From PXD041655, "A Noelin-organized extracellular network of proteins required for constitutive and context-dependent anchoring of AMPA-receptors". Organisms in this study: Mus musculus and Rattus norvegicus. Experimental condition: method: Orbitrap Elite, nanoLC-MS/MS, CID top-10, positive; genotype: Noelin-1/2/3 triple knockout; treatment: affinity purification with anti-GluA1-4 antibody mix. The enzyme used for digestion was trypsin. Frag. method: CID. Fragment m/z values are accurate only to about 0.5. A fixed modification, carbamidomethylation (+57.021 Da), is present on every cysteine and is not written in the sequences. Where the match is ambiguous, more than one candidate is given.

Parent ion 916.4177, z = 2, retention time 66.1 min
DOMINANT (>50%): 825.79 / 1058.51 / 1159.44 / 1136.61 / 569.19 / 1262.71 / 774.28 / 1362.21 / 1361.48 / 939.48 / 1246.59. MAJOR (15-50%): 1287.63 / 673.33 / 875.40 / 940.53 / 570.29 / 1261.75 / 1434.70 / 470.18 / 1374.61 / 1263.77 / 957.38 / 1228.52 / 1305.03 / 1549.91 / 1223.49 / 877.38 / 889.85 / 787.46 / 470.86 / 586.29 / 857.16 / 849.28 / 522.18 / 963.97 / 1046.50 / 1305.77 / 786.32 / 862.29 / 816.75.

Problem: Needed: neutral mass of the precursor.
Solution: 1830.821 Da, calculated as (m/z − 1.00728) × 2.

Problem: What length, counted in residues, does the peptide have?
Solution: It contains 16 residues.

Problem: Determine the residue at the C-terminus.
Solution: The residue is tyrosine (Y).

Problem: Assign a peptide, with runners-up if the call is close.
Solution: MVQVQGMTGNIQFDTY
Reliability: 99%

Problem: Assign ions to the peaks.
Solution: 1058.51 y9; 1159.44 b11; 569.19 b5-NH3; 774.28 b7; 1246.59 y11; 1287.63 b12; 673.33 y5; 875.40 b8; 570.29 b5-NH3 isotope; 1434.70 b13; 1374.61 y12; 957.38 y8; 1228.52 y11-H2O; 586.29 b5; 1046.50 b10; 786.32 y6